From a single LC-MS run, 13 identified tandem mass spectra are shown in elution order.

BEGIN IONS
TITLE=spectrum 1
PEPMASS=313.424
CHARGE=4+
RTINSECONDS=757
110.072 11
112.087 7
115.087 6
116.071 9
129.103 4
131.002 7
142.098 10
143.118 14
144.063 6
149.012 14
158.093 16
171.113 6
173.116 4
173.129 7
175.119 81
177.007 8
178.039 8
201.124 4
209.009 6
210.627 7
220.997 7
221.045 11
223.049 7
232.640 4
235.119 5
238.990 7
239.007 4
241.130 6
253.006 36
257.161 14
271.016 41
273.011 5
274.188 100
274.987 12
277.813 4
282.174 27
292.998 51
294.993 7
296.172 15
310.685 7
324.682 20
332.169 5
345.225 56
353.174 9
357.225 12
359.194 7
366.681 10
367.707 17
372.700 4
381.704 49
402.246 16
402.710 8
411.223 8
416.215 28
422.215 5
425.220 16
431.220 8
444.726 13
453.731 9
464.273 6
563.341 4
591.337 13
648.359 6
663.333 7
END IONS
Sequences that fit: {"VTRPHGNSGAVR": 0.99}
Calculated monoisotopic mass: 1249.6640 Da
Matched peaks:
- y(1) +R, 175.119
- y(2) +V, 274.188
- y(3) +A, 345.225
- y(3)^2, 173.116
- y(4) +G, 402.246
- b(2) +VT, 201.124
- b(3) +R, 357.225
- b(5) +PH, 591.337
- b(5)^2, 296.172
- b(6) +G, 648.359
- b(6)^2, 324.682
- b(7)^2 +N, 381.704
- b(8)^2 +S, 425.220
- b(9)^2 +G, 453.731
- y(1)-NH3, 158.093
- y(2)-NH3, 257.161
- b(7)-H2O^2, 372.700
- b(8)-H2O^2, 416.215
- b(9)-H2O^2, 444.726
- a(2), 173.129
- a(5), 563.341
- internal AV-CO, 143.118
- internal AV, 171.113
- internal PH, 235.119
- imm(H), 110.072
- imm(R-NH3), 112.087

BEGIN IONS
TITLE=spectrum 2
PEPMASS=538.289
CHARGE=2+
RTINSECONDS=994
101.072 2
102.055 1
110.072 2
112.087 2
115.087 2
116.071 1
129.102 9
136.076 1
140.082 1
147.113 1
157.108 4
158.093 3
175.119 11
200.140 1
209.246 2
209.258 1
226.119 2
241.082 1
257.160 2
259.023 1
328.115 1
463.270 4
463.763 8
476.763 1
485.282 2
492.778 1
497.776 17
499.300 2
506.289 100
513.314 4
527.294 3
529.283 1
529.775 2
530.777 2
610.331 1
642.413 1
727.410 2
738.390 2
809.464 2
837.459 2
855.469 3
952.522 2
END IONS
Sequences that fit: {"RQLEM[Oxidation]QVR": 0.90}
Calculated monoisotopic mass: 1074.5604 Da
Matched peaks:
- y(1) +R, 175.119
- b(4), 527.294
- y(1)-H2O, 157.108
- y(1)-NH3, 158.093
- y(2)-NH3, 257.160
- y(4)-CH4SO, 485.282
- y(6)-CH4SO, 727.410
- y(7)-CH4SO, 855.469
- b(5)-CH4SO, 610.331
- b(6)-CH4SO, 738.390
- b(7)-CH4SO, 837.459
- a(4), 499.300
- parent-CH4SO^2, 506.289
- parent-H2O^2, 529.283
- parent-NH3^2, 529.775
- imm(Q), 101.072
- imm(E), 102.055
- imm(R-NH3), 112.087

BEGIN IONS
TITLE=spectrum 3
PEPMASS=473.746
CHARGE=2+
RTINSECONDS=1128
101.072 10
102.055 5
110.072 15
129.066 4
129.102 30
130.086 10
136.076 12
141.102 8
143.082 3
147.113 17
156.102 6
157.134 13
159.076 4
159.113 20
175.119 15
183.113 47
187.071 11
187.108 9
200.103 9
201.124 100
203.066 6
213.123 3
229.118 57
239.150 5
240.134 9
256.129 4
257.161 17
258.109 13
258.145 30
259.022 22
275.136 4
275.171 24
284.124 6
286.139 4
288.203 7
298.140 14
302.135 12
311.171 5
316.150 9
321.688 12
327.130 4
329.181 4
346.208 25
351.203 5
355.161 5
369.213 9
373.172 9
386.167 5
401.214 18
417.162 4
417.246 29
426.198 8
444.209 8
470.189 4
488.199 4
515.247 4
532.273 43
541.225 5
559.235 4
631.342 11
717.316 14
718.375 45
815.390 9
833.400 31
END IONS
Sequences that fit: {"LDSVDAAQK": 0.99}
Calculated monoisotopic mass: 945.4767 Da
Matched peaks:
- y(1) +K, 147.113
- y(2) +Q, 275.171
- y(3) +A, 346.208
- y(4) +A, 417.246
- y(5) +D, 532.273
- y(6) +V, 631.342
- y(7) +S, 718.375
- y(8) +D, 833.400
- b(2) +LD, 229.118
- b(3) +S, 316.150
- y(1)-H2O, 129.102
- y(1)-NH3, 130.086
- y(2)-H2O, 257.161
- y(2)-NH3, 258.145
- y(3)-NH3, 329.181
- y(5)-NH3, 515.247
- y(8)-H2O, 815.390
- b(3)-H2O, 298.140
- a(2), 201.124
- internal AA, 143.082
- internal DA-CO, 159.076
- internal SV-CO, 159.113
- internal DA, 187.071
- internal SV, 187.108
- internal AQ, 200.103
- internal DS, 203.066
- internal DAA, 258.109
- internal DSV-H2O, 284.124
- internal VDA, 286.139
- internal DSV, 302.135
- internal SVDA, 373.172
- internal DAAQ, 386.167
- internal DSVD, 417.162
- imm(Q), 101.072

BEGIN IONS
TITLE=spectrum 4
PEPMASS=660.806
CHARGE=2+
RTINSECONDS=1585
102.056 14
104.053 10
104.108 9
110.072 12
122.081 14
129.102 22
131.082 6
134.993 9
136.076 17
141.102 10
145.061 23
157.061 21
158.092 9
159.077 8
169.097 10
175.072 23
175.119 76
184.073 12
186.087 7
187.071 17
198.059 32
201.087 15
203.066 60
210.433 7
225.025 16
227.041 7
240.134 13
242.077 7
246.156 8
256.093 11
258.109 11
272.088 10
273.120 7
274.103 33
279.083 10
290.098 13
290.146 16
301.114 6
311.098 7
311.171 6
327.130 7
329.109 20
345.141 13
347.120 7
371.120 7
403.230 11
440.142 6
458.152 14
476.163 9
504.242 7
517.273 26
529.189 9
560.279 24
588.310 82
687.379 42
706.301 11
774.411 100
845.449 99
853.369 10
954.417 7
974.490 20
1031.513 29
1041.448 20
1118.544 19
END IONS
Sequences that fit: {"SDSGEASVANIDR": 0.99}
Calculated monoisotopic mass: 1319.5953 Da
Matched peaks:
- y(1) +R, 175.119
- y(2) +D, 290.146
- y(3) +I, 403.230
- y(4) +N, 517.273
- y(5) +A, 588.310
- y(6) +V, 687.379
- y(7) +S, 774.411
- y(8) +A, 845.449
- y(9) +E, 974.490
- y(10) +G, 1031.513
- y(11) +S, 1118.544
- b(2) +SD, 203.066
- b(3) +S, 290.098
- b(4) +G, 347.120
- b(5) +E, 476.163
- y(1)-NH3, 158.092
- y(2)-NH3, 273.120
- b(3)-H2O, 272.088
- b(4)-H2O, 329.109
- b(5)-H2O, 458.152
- b(6)-H2O, 529.189
- a(2), 175.072
- internal AS-CO, 131.082
- internal SG, 145.061
- internal AS, 159.077
- internal AN, 186.087
- internal GE, 187.071
- internal EA, 201.087
- internal SGE-H2O, 256.093
- internal GEA, 258.109
- internal SGE, 274.103
- internal SGEA, 345.141
- imm(E), 102.056

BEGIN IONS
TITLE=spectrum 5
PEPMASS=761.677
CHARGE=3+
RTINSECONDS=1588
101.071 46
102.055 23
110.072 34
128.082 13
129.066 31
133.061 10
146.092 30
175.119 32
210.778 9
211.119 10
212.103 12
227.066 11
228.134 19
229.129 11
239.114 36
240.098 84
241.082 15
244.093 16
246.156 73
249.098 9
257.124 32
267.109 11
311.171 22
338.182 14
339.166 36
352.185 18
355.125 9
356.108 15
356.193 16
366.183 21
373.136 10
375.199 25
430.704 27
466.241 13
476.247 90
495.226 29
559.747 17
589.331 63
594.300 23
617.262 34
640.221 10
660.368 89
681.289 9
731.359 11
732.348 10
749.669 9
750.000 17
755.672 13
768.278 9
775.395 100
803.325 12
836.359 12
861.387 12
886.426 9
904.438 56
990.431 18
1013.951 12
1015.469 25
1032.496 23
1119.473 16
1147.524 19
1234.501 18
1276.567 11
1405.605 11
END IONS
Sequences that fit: {"QQVQQHEEEDQEDALTEAR": 0.99}
Calculated monoisotopic mass: 2282.0047 Da
Matched peaks:
- y(1) +R, 175.119
- y(2) +A, 246.156
- y(3) +E, 375.199
- y(4) +T, 476.247
- y(5) +L, 589.331
- y(6) +A, 660.368
- y(7) +D, 775.395
- y(8) +E, 904.438
- y(9) +Q, 1032.496
- y(10) +D, 1147.524
- y(11) +E, 1276.567
- y(12) +E, 1405.605
- y(14)^2 +HE, 836.359
- y(17)^2 +VQQ, 1013.951
- b(2) +QQ, 257.124
- b(3) +V, 356.193
- y(8)-H2O, 886.426
- y(9)-NH3, 1015.469
- b(2)-H2O, 239.114
- b(2)-NH3, 240.098
- b(3)-H2O, 338.182
- b(3)-NH3, 339.166
- b(4)-H2O, 466.241
- b(5)-H2O, 594.300
- b(6)-H2O, 731.359
- b(6)-NH3, 732.348
- b(6)-H2O^2, 366.183
- b(7)-NH3, 861.387
- b(7)-H2O^2, 430.704
- b(8)-NH3, 990.431
- b(8)-H2O^2, 495.226
- b(9)-NH3, 1119.473
- b(9)-H2O^2, 559.747
- b(10)-NH3, 1234.501
- b(10)-H2O^2, 617.262
- b(11)-H2O^2, 681.289
- b(13)-H2O^2, 803.325
- a(1), 101.071
- a(2), 229.129
- parent-H2O^3, 755.672
- internal QV, 228.134
- internal DQ, 244.093
- internal HE-H2O, 249.098
- internal HE, 267.109
- internal EDQ-H2O, 355.125
- internal EDQ, 373.136
- imm(E), 102.055
- imm(H), 110.072

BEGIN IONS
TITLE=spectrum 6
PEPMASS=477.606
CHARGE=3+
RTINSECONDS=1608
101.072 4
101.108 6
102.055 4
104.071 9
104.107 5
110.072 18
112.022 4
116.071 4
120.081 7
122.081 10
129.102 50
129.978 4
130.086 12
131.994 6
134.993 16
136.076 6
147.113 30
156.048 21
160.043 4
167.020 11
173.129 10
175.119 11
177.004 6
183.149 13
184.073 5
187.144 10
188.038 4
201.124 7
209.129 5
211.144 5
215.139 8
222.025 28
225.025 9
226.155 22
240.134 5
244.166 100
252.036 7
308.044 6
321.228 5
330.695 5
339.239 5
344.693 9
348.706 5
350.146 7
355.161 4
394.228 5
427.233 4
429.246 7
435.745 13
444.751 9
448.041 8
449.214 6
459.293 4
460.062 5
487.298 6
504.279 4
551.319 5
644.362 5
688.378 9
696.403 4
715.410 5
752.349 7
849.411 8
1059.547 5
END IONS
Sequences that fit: {"KPLPDHVTIADPK": 0.99}
Calculated monoisotopic mass: 1429.7929 Da
Matched peaks:
- y(1) +K, 147.113
- y(2) +P, 244.166
- y(6), 644.362
- b(2) +KP, 226.155
- b(3) +L, 339.239
- b(5) +PD, 551.319
- b(6) +H, 688.378
- b(6)^2, 344.693
- b(7)^2 +V, 394.228
- b(8)^2 +T, 444.751
- y(1)-H2O, 129.102
- y(1)-NH3, 130.086
- b(2)-NH3, 209.129
- b(3)-H2O, 321.228
- b(8)-H2O^2, 435.745
- a(1), 101.108
- internal PDH, 350.146
- internal PDHV, 449.214
- imm(H), 110.072

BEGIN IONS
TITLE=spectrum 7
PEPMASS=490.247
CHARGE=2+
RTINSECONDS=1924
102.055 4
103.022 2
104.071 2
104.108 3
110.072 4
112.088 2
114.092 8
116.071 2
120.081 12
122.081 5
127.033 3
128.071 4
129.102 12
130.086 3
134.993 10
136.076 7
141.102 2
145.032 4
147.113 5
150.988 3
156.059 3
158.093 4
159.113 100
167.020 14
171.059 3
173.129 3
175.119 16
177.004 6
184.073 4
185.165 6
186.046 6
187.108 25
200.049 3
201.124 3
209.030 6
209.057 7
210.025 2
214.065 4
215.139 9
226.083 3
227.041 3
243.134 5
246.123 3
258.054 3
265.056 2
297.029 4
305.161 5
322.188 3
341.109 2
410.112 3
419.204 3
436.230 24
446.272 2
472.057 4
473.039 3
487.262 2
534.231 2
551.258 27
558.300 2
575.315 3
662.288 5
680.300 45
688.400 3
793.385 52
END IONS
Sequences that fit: {"SVIEDNFR": 0.99}
Calculated monoisotopic mass: 978.4771 Da
Matched peaks:
- y(1) +R, 175.119
- y(2) +F, 322.188
- y(3) +N, 436.230
- y(4) +D, 551.258
- y(5) +E, 680.300
- y(6) +I, 793.385
- b(2) +SV, 187.108
- y(1)-NH3, 158.093
- y(2)-NH3, 305.161
- y(3)-NH3, 419.204
- y(4)-NH3, 534.231
- y(5)-H2O, 662.288
- a(2), 159.113
- internal IE-CO, 215.139
- internal IE, 243.134
- imm(E), 102.055
- imm(R-NH3), 112.088
- imm(F), 120.081

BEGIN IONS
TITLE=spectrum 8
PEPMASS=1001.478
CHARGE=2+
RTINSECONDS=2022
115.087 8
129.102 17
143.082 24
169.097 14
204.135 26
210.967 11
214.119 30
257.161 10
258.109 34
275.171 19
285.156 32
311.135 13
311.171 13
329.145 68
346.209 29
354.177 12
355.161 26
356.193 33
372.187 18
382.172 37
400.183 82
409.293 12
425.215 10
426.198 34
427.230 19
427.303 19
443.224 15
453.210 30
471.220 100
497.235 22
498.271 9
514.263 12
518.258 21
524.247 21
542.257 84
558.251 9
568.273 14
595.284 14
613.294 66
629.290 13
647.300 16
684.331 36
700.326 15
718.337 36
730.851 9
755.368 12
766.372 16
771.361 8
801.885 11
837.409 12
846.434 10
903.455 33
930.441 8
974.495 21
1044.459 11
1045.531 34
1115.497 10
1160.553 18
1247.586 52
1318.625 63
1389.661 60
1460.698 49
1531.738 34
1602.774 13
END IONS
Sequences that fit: {"AAADAAAAAASDAAGKAEGDAAGK": 0.99}
Calculated monoisotopic mass: 2000.9399 Da
Matched peaks:
- y(2) +GK, 204.135
- y(3) +A, 275.171
- y(4) +A, 346.209
- y(6) +GD, 518.258
- y(7) +E, 647.300
- y(8) +A, 718.337
- y(9) +K, 846.434
- y(10) +G, 903.455
- y(11) +A, 974.495
- y(12) +A, 1045.531
- y(13) +D, 1160.553
- y(14) +S, 1247.586
- y(15) +A, 1318.625
- y(16) +A, 1389.661
- y(17) +A, 1460.698
- y(17)^2, 730.851
- y(18) +A, 1531.738
- y(18)^2, 766.372
- y(19) +A, 1602.774
- y(19)^2, 801.885
- y(20)^2 +A, 837.409
- y(22)^2 +AD, 930.441
- b(2) +AA, 143.082
- b(3) +A, 214.119
- b(4) +D, 329.145
- b(5) +A, 400.183
- b(6) +A, 471.220
- b(7) +A, 542.257
- b(8) +A, 613.294
- b(9) +A, 684.331
- b(10) +A, 755.368
- b(19)^2, 771.361
- y(1)-H2O, 129.102
- y(3)-H2O, 257.161
- y(5)-H2O, 443.224
- y(7)-H2O, 629.290
- y(8)-H2O, 700.326
- y(12)-H2O^2, 514.263
- b(4)-H2O, 311.135
- b(5)-H2O, 382.172
- b(6)-H2O, 453.210
- b(7)-H2O, 524.247
- b(8)-H2O, 595.284
- a(2), 115.087
- a(5), 372.187
- internal AAD, 258.109
- internal AAAA, 285.156

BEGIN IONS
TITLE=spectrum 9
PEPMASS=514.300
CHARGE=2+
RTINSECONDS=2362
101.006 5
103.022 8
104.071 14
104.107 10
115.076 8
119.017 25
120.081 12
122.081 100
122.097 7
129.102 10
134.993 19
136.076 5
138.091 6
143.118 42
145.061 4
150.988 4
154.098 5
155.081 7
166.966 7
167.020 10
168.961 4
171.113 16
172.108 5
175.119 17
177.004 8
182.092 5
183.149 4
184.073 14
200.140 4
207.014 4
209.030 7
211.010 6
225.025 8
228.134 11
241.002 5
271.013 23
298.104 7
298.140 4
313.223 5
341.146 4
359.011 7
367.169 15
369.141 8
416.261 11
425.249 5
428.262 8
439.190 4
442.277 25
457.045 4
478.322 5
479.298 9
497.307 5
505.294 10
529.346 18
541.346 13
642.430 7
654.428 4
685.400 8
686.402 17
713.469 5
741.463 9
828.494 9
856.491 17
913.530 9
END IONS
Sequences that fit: {"QADALLAAVR": 0.90}
Calculated monoisotopic mass: 1026.5822 Da
Matched peaks:
- y(1) +R, 175.119
- y(4) +AAV, 416.261
- y(5) +L, 529.346
- y(6) +L, 642.430
- y(7) +A, 713.469
- y(8) +D, 828.494
- b(2)-H2O, 182.092
- b(3)-NH3, 298.104
- b(4)-NH3, 369.141
- a(2), 172.108
- parent-H2O^2, 505.294
Probably mixed in: AVDSLVPIGR [z=2] - b(2) 171.113, y(4) 442.277, y(5) 541.346, y(6) 654.428, y(7) 741.463, y(8) 856.491

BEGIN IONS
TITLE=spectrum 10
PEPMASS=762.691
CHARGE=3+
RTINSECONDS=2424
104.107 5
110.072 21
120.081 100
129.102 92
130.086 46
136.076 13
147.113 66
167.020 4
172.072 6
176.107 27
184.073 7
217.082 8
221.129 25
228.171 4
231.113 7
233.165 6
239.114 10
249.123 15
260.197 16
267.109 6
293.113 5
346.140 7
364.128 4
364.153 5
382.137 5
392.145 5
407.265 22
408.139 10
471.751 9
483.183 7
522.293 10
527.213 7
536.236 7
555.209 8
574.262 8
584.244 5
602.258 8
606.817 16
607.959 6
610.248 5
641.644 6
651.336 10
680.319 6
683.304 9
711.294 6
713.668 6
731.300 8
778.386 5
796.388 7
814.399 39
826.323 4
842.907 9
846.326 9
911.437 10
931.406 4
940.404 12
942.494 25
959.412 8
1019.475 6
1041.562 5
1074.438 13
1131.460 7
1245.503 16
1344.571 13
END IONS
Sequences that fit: {"FTDTHEDLDGNVKYEDFIK": 0.99}
Calculated monoisotopic mass: 2285.0488 Da
Matched peaks:
- y(1) +K, 147.113
- y(2) +I, 260.197
- y(3) +F, 407.265
- y(4) +D, 522.293
- y(5) +E, 651.336
- y(6) +Y, 814.399
- y(7) +K, 942.494
- y(7)^2, 471.751
- y(8) +V, 1041.562
- y(10)^2 +GN, 606.817
- y(13)^2 +DLD, 778.386
- y(14)^2 +E, 842.907
- y(15)^2 +H, 911.437
- y(16)^3 +T, 641.644
- y(17)^2 +D, 1019.475
- y(18)^3 +T, 713.668
- b(2) +FT, 249.123
- b(3) +D, 364.153
- b(5) +TH, 602.258
- b(6) +E, 731.300
- b(7) +D, 846.326
- b(8) +L, 959.412
- b(9) +D, 1074.438
- b(10) +G, 1131.460
- b(11) +N, 1245.503
- b(12) +V, 1344.571
- b(16)^2, 940.404
- y(1)-H2O, 129.102
- y(1)-NH3, 130.086
- y(6)-H2O, 796.388
- b(2)-H2O, 231.113
- b(3)-H2O, 346.140
- b(5)-H2O, 584.244
- b(16)-H2O^2, 931.406
- a(2), 221.129
- a(5), 574.262
- internal GN, 172.072
- internal TD, 217.082
- internal VK, 228.171
- internal TH, 239.114
- internal HE, 267.109
- internal YE, 293.113
- internal HED-H2O, 364.128
- internal HED, 382.137
- internal EDF, 392.145
- internal YED, 408.139
- internal DTHE, 483.183
- internal KYED, 536.236
- internal YEDF, 555.209
- imm(H), 110.072
- imm(F), 120.081
- imm(Y), 136.076

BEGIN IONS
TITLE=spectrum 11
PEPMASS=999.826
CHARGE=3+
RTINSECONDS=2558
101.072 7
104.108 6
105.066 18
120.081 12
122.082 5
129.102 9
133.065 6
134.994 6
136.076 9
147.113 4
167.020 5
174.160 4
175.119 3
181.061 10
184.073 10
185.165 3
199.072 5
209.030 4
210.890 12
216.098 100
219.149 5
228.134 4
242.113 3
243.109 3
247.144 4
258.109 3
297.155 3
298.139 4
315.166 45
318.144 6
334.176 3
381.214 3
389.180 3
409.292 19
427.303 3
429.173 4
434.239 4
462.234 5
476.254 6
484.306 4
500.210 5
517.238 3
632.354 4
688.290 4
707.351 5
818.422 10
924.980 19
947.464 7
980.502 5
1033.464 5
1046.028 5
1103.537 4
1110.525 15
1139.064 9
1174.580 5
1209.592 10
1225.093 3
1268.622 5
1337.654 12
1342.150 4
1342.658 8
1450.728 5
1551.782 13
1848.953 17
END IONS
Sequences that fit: {"SQVFSTAADNQPTVTIQVYEGERPMTK": 0.99}
Calculated monoisotopic mass: 2996.4550 Da
Matched peaks:
- y(1) +K, 147.113
- y(4) +PMT, 476.254
- y(5) +R, 632.354
- y(7) +GE, 818.422
- y(8) +E, 947.464
- y(9) +Y, 1110.525
- y(10) +V, 1209.592
- y(11) +Q, 1337.654
- y(12) +I, 1450.728
- y(13) +T, 1551.782
- y(16) +PTV, 1848.953
- y(16)^2, 924.980
- y(18)^2 +NQ, 1046.028
- y(19)^2 +D, 1103.537
- y(20)^2 +A, 1139.064
- y(21)^2 +A, 1174.580
- y(23)^2 +ST, 1268.622
- y(24)^2 +F, 1342.150
- b(2) +SQ, 216.098
- b(3) +V, 315.166
- b(4) +F, 462.234
- y(1)-H2O, 129.102
- y(17)-NH3^2, 980.502
- b(2)-NH3, 199.072
- b(3)-H2O, 297.155
- b(3)-NH3, 298.139
- a(4), 434.239
- internal VF-CO, 219.149
- internal QV, 228.134
- internal NQ, 243.109
- internal VF, 247.144
- internal AAD, 258.109
- internal VFS, 334.176
- internal ADNQ, 429.173
- imm(Q), 101.072
- imm(F), 120.081
- imm(Y), 136.076
- y(24)^2 isotope, 1342.658

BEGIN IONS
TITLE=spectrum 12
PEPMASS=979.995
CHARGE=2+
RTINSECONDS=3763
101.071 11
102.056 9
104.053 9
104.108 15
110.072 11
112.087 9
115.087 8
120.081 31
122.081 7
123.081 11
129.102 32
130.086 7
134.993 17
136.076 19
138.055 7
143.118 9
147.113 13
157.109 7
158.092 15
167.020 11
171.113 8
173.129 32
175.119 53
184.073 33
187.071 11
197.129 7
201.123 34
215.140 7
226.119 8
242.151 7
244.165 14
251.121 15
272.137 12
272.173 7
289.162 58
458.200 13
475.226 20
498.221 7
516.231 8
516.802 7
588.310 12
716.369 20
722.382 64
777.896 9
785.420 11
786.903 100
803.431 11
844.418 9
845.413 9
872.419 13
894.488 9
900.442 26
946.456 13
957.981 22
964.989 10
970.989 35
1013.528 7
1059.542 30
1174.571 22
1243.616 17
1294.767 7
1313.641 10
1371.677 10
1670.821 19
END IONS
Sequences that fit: {"SLADEIRDLTEQLGEGGR": 0.99}
Calculated monoisotopic mass: 1957.9705 Da
Matched peaks:
- y(1) +R, 175.119
- y(3) +GG, 289.162
- y(5) +GE, 475.226
- y(6) +L, 588.310
- y(7) +Q, 716.369
- y(8) +E, 845.413
- y(9) +T, 946.456
- y(10) +L, 1059.542
- y(11) +D, 1174.571
- y(13)^2 +IR, 722.382
- y(14)^2 +E, 786.903
- y(15)^2 +D, 844.418
- b(2) +SL, 201.123
- b(5) +ADE, 516.231
- b(7) +IR, 785.420
- b(8) +D, 900.442
- b(9) +L, 1013.528
- b(11) +TE, 1243.616
- b(12) +Q, 1371.677
- b(15) +LGE, 1670.821
- y(1)-H2O, 157.109
- y(1)-NH3, 158.092
- y(3)-NH3, 272.137
- y(5)-NH3, 458.200
- y(12)-NH3, 1313.641
- y(14)-H2O^2, 777.896
- b(5)-H2O, 498.221
- a(2), 173.129
- a(3), 244.165
- parent-H2O^2, 970.989
- internal LG-CO, 143.118
- internal LG, 171.113
- internal AD, 187.071
- internal LT-H2O, 197.129
- internal LT, 215.140
- internal QL, 242.151
- imm(Q), 101.071
- imm(E), 102.056
- imm(R-NH3), 112.087

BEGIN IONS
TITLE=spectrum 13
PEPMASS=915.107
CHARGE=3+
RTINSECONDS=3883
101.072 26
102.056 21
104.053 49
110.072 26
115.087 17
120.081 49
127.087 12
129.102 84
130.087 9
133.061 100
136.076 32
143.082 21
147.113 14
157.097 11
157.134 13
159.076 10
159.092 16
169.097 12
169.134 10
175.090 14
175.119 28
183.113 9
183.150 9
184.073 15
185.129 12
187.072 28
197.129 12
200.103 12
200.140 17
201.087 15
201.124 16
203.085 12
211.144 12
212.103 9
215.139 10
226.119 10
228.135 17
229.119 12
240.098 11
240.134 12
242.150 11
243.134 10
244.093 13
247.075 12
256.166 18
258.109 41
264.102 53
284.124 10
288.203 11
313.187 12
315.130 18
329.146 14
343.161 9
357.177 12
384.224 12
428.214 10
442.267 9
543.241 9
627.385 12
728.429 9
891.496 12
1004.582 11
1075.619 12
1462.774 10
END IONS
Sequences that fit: {"AAGDLDQDAEVLKEALEQVGVGEAAMN": 0.90}
Calculated monoisotopic mass: 2742.3018 Da
Matched peaks:
- y(1) +N, 133.061
- y(2) +M, 264.102
- b(2) +AA, 143.082
- b(3) +G, 200.103
- b(4) +D, 315.130
- b(5) +L, 428.214
- b(6) +D, 543.241
- y(2)-NH3, 247.075
- a(2), 115.087
- internal GEA-H2O, 240.098
- internal AGD, 244.093
- internal VGV, 256.166
- internal GEA, 258.109
- internal VGVG, 313.187
- internal GEAA, 329.146
- internal GVGE, 343.161
- internal LDQ, 357.177
- internal QVGV, 384.224
- internal LKEA, 442.267
- imm(Q), 101.072
- imm(E), 102.056
- imm(M), 104.053

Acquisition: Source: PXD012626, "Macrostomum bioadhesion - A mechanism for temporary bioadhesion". This sample is of Macrostomum lignano origin. The sample: strain: DV1. Protein cleavage by trypsin. Acquisition details: instrument Q Exactive, fragmentation HCD.